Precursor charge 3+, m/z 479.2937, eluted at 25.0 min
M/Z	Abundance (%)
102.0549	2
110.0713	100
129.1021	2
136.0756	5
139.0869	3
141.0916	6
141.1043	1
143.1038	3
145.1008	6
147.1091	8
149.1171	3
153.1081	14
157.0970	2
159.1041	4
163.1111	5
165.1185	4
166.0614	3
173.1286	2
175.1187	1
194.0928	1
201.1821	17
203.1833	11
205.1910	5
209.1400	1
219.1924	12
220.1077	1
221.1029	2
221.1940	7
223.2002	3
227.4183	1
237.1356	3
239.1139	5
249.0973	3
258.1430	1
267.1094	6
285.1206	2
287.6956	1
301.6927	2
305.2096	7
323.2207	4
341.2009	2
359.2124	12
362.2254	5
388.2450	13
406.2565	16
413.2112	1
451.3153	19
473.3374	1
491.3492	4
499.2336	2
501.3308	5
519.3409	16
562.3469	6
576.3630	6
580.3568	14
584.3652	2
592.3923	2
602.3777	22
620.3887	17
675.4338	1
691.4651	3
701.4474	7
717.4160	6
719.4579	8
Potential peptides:
1. [iTRAQ8plex]-TLTVHEK[iTRAQ8plex] | 99%
Modified residues: an iTRAQ 8-plex tag on the N-terminus and an iTRAQ 8-plex tag on K7 | Precursor mass error: -4.4 ppm | Cleavages seen: 6 of 6 | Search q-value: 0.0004 | Protein match: WD40 repeat-containing protein SMU1 (SMU1, A0A8C2S371) | Observed mass: 1434.859 Da
Annotated peaks: 451.3153 is y1, 580.3568 is y2, 717.4160 is y3, 359.2124 is y3^2+, 406.2565 is b1, 519.3409 is b2, 620.3887 is b3, 719.4579 is b4, 562.3469 is y2-18, 501.3308 is b2-18, 602.3777 is b3-18, 701.4474 is b4-18, 491.3492 is a2, 592.3923 is a3, 691.4651 is a4, 209.1400 is int VH-28, 237.1356 is int VH, 239.1139 is int HE-28, 249.0973 is int HE-18, 267.1094 is int HE, 102.0549 is immonium E, 110.0713 is immonium H, 305.2096 is whole tag

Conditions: Sampled organism(s): Capra hircus. Digestion of the proteins employed trypsin. MS instrument: Q Exactive HF.